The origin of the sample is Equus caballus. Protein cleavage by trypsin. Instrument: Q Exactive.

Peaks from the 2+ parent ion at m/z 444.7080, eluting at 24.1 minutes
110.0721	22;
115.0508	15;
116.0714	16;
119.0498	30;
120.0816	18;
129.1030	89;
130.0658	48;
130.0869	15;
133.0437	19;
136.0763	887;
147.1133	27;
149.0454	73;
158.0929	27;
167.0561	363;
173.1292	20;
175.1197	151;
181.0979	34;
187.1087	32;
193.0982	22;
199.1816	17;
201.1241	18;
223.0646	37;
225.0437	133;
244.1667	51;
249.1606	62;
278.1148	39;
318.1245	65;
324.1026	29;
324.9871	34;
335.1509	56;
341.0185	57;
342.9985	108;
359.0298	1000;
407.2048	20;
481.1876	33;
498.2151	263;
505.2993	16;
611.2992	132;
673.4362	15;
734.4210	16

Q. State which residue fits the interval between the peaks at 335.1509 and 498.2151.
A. The peaks are 163.0642 apart, matching tyrosine (Y) with residue mass 163.0633.

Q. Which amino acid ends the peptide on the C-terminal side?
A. R, arginine.

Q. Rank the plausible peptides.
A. GGYIYC(cam)R (confidence 0.99)

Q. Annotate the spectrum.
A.
| m/z | ion |
|---|---|
| 115.0508 | b2+ |
| 133.0437 | imm(C(cam)) |
| 136.0763 | imm(Y) |
| 158.0929 | y1-NH3+ |
| 175.1197 | y1+ |
| 278.1148 | b3+ |
| 318.1245 | y2-NH3+ |
| 324.1026 | YC(cam) internal |
| 335.1509 | y2+ |
| 481.1876 | y3-NH3+ |
| 498.2151 | y3+ |
| 611.2992 | y4+ |

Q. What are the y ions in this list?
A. y1, y2, y3 and y4.

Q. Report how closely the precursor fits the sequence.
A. The theoretical m/z is 444.7053, which gives an error of +6.2 ppm.